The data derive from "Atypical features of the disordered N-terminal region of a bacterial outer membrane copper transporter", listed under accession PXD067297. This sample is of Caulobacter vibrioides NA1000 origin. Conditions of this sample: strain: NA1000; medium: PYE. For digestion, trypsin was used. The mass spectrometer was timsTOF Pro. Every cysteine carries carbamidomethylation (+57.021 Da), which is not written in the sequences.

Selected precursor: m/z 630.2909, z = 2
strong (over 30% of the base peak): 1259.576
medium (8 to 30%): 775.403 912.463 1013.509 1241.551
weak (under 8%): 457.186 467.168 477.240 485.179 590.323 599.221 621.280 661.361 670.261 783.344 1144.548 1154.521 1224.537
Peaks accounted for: 477.24 -> y4, 590.32 -> y5, 661.36 -> y6, 775.40 -> y7, 912.46 -> y8, 1013.51 -> y9, 1144.55 -> y10, 485.18 -> b4, 599.22 -> b5, 670.26 -> b6, 783.34 -> b7, 467.17 -> b4-H2O, 457.19 -> a4, 621.28 -> prec-H2O++, 1259.58 -> prec
Peptide: DMTHNAISNTR
ID confidence: very high, 99%
Modified residues: none; Monoisotopic mass: 1258.5724 Da; Mass error: -4.1 ppm; Intensity explained: 91%; Cleavages seen: 7 of 10; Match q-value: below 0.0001; Neutral mass: 1258.567 Da; Order not shown by the fragments: S8-R11